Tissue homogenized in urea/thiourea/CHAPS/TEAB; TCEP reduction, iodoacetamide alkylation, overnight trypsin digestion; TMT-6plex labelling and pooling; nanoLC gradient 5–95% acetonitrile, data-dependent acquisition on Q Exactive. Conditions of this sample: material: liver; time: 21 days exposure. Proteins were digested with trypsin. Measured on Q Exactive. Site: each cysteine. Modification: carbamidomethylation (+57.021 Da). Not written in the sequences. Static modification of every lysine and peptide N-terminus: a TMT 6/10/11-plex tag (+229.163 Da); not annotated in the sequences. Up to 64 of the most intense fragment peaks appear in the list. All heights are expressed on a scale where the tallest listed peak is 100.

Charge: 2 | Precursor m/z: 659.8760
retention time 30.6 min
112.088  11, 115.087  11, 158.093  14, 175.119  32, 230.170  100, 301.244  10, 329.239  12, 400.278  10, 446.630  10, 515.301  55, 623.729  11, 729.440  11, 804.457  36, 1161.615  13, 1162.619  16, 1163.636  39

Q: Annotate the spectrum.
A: 112.088 -> immonium R-NH3, 158.093 -> y_1-NH3, 175.119 -> y_1, 230.170 -> tag ion, 301.244 -> a_1, 329.239 -> b_1, 400.278 -> b_2, 515.301 -> b_3, 729.440 -> b_5, 804.457 -> y_7

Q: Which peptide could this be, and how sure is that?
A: VADLTQSISR (prob. 0.99)